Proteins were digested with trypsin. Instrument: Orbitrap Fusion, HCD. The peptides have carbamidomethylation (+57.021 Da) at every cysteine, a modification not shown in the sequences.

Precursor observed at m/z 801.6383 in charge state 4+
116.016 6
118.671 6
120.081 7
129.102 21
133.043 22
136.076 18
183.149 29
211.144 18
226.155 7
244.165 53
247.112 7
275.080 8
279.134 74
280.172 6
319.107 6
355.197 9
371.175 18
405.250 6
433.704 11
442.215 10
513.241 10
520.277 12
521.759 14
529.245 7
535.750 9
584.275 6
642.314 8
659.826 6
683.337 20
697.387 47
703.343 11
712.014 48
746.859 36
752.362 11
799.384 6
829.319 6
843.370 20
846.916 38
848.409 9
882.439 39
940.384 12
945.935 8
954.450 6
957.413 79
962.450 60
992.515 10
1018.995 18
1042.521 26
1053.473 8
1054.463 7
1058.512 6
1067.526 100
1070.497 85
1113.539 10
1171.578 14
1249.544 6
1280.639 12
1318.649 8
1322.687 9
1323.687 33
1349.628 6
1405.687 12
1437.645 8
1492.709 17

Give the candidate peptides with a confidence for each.
KLYDYCNIPLCASLSSFECGKPQVEPK
Conf.: 0.99

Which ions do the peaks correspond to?
120.081 [F immonium], 129.102 [y1-H2O], 133.043 [C(cam) immonium], 136.076 [Y immonium], 183.149 [internal-IP-CO], 211.144 [internal-IP], 226.155 [y2-H2O], 244.165 [y2], 275.080 [internal-CN], 319.107 [internal-CAS], 355.197 [y3-H2O], 371.175 [internal-PLC], 405.250 [b3], 442.215 [internal-PLCA], 520.277 [b4], 529.245 [internal-PLCAS], 535.750 [b8 2+], 584.275 [b9 2+], 659.826 [y11 2+], 683.337 [b5], 697.387 [y6], 703.343 [y12 2+], 712.014 [y19 3+], 746.859 [y13 2+], 843.370 [b6], 846.916 [y15 2+], 882.439 [y16 2+], 940.384 [b7-NH3], 957.413 [b7], 962.450 [y17 2+], 1018.995 [y18 2+], 1053.473 [b8-NH3], 1058.512 [y19-H2O 2+], 1067.526 [y19 2+], 1070.497 [b8], 1171.578 [y10], 1280.639 [b10], 1318.649 [y11], 1405.687 [y12], 1492.709 [y13]

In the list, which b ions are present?
b3, b4, b5, b6, b7, b8, b9 and b10.